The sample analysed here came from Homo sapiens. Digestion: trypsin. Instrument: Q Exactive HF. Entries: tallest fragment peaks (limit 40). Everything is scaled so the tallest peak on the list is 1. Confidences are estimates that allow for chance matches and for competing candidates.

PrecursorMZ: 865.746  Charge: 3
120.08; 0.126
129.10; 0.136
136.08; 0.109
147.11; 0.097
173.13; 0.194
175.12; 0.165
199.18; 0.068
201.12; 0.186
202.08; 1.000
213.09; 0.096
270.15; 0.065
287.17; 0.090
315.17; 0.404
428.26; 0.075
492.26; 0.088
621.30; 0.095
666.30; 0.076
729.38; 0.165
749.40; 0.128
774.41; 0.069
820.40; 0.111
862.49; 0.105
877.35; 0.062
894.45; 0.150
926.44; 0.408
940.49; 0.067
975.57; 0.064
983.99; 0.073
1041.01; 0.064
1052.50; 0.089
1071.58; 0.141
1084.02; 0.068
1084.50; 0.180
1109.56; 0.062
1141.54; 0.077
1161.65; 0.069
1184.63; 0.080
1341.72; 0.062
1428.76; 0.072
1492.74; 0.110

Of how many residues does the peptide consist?
Residues: 23.

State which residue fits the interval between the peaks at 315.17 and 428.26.
The spacing comes out at 113.09. That corresponds to leucine or isoleucine (L/I), residue mass 113.08.

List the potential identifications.
SNILSDNPDFSDEADIIKEGM[+15.9949]IR (99%)

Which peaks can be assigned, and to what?
120.08 imm. F, 173.13 int. LS-CO, 175.12 y1, 201.12 int. LS, 202.08 b2, 213.09 int. PD, 287.17 a3, 315.17 b3, 428.26 b4, 492.26 y4, 621.30 y5, 749.40 y6, 820.40 y14 2+, 862.49 y7, 894.45 y16-CH4SO 2+, 926.44 y16 2+, 975.57 y8, 1052.50 b19 2+, 1084.50 y19 2+, 1492.74 y13

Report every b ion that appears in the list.
b2, b3, b4 and b19.